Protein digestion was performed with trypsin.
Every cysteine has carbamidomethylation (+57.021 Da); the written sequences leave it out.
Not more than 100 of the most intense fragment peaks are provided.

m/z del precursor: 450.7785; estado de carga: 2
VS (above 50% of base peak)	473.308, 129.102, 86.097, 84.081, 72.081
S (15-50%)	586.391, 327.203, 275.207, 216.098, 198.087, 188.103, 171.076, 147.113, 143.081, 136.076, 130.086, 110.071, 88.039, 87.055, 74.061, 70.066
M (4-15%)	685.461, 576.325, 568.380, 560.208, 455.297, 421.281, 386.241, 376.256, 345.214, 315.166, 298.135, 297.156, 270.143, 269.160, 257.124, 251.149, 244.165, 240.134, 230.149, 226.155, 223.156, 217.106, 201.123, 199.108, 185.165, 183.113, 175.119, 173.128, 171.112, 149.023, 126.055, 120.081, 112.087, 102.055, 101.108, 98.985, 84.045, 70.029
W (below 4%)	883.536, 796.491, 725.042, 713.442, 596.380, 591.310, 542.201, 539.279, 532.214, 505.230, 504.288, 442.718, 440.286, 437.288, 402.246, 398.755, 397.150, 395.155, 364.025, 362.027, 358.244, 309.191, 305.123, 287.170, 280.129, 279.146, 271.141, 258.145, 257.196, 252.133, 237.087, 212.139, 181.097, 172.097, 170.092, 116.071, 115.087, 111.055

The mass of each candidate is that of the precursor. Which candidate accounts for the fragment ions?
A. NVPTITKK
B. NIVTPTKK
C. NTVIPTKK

It is C, NTVIPTKK. Ion types: b and y; matched: 3 for A, 5 for B and 8 for C.

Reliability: very strong
Explained peaks: 70.07 (imm. P), 72.08 (imm. V), 74.06 (imm. T), 84.08 (imm. K-NH3), 86.10 (imm. L/I), 87.06 (a1), 101.11 (imm. K), 129.10 (y1-H2O), 130.09 (y1-NH3), 147.11 (y1), 171.11 (int. PT-CO), 173.13 (int. TV-CO), 181.10 (int. PT-H2O), 183.11 (int. TV-H2O), 188.10 (a2), 198.09 (b2-H2O), 199.11 (int. PT), 201.12 (int. TV), 212.14 (int. TK-H2O), 216.10 (b2), 230.15 (int. TK), 257.20 (y2-H2O), 275.21 (y2), 287.17 (a3), 297.16 (b3-H2O), 309.19 (int. PTK-H2O), 315.17 (b3), 327.20 (int. PTK), 358.24 (y3-H2O), 376.26 (y3), 440.29 (int. IPTK), 455.30 (y4-H2O), 473.31 (y4), 568.38 (y5-H2O), 586.39 (y5), 685.46 (y6)